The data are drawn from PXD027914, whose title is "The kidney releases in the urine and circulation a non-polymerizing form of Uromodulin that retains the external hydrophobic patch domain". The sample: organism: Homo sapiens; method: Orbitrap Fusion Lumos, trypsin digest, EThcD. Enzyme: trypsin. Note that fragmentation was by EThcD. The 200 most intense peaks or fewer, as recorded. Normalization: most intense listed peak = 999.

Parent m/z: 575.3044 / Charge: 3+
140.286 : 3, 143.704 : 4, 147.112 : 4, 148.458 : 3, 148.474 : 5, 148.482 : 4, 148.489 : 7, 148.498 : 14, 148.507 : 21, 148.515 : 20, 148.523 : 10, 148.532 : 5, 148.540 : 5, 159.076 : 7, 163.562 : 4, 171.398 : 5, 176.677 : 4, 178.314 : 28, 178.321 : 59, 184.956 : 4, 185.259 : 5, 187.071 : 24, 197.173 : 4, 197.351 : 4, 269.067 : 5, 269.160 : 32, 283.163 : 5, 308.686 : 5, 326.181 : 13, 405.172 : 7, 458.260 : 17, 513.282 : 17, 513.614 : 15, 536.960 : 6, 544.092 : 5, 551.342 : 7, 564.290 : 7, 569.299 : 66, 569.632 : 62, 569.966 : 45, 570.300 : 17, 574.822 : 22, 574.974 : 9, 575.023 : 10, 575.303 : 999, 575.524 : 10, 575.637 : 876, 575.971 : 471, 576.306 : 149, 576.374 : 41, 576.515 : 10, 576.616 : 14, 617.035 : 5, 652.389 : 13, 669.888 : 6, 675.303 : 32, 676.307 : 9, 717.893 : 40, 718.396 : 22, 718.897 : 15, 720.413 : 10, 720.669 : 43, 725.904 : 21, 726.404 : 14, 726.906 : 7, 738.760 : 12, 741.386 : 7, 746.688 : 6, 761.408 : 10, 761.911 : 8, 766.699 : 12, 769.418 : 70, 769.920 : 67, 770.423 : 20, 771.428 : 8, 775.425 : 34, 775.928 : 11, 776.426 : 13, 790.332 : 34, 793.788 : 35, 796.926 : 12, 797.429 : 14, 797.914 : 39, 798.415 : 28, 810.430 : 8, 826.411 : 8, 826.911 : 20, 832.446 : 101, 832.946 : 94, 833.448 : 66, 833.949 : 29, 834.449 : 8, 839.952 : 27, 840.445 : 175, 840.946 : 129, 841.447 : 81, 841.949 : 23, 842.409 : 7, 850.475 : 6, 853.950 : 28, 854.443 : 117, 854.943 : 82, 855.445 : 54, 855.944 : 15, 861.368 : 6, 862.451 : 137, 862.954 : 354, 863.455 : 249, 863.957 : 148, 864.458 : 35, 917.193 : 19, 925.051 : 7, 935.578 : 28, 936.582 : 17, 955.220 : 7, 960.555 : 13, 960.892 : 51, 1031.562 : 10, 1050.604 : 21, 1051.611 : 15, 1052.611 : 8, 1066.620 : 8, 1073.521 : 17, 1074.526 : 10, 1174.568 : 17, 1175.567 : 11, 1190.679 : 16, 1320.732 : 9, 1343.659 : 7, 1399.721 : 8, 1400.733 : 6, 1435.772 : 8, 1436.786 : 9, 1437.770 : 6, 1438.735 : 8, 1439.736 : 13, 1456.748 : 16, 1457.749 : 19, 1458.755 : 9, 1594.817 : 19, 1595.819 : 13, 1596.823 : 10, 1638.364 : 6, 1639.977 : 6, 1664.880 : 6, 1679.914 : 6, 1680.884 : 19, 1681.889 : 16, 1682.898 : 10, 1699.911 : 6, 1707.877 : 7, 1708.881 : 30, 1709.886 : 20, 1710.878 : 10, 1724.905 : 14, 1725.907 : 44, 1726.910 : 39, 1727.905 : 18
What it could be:
1. DASNQAADAVLTLIGHK 99%
Chemical formula: C73H122N22O26 | Calculated monoisotopic mass: 1722.8901 Da | Precursor mass error: +0.8 ppm | Share of listed intensity explained: 56% | Bonds covered: 10 of 16 | Neutral mass: 1722.891 Da | Order taken from the database: Q5-A7, A9-L11, L13-G15
Matched peaks: y1+ (147.112), a2+ (159.076), b2+ (187.071), z2+H+ (269.160), z3+H+ (326.181), c4+ (405.172), y15+++ (513.282), y15+++ isotope (513.614), y16+++ (536.960), z5+ (551.342), prec-H2O+++ (569.299), prec-H2O+++ isotope (569.632), prec-H2O+++ 2nd isotope (569.966), prec-H2O+++ 3rd isotope (570.300), prec+++ (575.303), prec+++ isotope (575.637), prec+++ 2nd isotope (575.971), prec+++ 3rd isotope (576.306), z6+ (652.389), c7+ (675.303), c7+ isotope (676.307), z14++ (717.893), z14++ isotope (718.396), z14++ 2nd isotope (718.897), y14++ (725.904), y14++ isotope (726.404), y14++ 2nd isotope (726.906), z15++ (761.408), z15++ isotope (761.911), y15++ (769.418), y15++ isotope (769.920), y15++ 2nd isotope (770.423), c8+ (790.332), z16++ (796.926), z16++ isotope (797.429), c16++ (797.914), c16++ isotope (798.415), prec++ (862.451), z9+ (935.578), z9+H+ (936.582), z10+ (1050.604), z10+H+ (1051.611), z10+H+ isotope (1052.611), y10+ (1066.620), c11+ (1073.521), c11+ isotope (1074.526), c12+ (1174.568), c12+ isotope (1175.567), y12-H2O+ (1190.679), z13+ (1320.732), c14-H+ (1399.721), c14-H+ isotope (1400.733), c15-H+ (1456.748), c15+ (1457.749), c15+ isotope (1458.755), c16+ (1594.817), c16+ isotope (1595.819), c16+ 2nd isotope (1596.823)